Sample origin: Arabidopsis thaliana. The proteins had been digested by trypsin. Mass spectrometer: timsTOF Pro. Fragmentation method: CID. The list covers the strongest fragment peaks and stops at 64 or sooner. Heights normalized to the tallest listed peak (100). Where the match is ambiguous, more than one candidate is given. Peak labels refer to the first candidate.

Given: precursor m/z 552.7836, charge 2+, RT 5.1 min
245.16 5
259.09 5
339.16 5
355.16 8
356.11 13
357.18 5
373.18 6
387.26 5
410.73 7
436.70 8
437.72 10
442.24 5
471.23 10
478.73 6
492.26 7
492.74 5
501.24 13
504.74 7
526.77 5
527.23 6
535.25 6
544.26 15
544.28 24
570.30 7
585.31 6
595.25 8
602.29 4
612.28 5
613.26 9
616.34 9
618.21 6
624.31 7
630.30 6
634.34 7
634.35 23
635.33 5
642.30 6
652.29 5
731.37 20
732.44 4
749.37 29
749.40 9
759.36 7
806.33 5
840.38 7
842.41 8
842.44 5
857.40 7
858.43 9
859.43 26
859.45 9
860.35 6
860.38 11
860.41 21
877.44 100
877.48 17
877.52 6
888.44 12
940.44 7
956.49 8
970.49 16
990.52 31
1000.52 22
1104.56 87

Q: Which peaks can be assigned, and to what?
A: y5 at 634.34 | y6 at 749.37 | y7 at 877.44 | y8 at 990.52 | b4 at 471.23 | b7 at 857.40 | y5-H2O at 616.34 | y6-H2O at 731.37 | y7-H2O at 859.43 | y7-NH3 at 860.41 | b3-NH3 at 339.16 | b7-NH3 at 840.38 | b8-H2O at 940.44 | parent-NH3 2+ at 544.28 | parent at 1104.56 | int(LQD) at 357.18 | int(QDEK) at 501.24

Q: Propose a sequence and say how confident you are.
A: NLQDEKETK
Estimated confidence: firm
Runners-up: none

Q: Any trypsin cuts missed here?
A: 1 (after K6).

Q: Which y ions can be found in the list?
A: y5, y6, y7 and y8.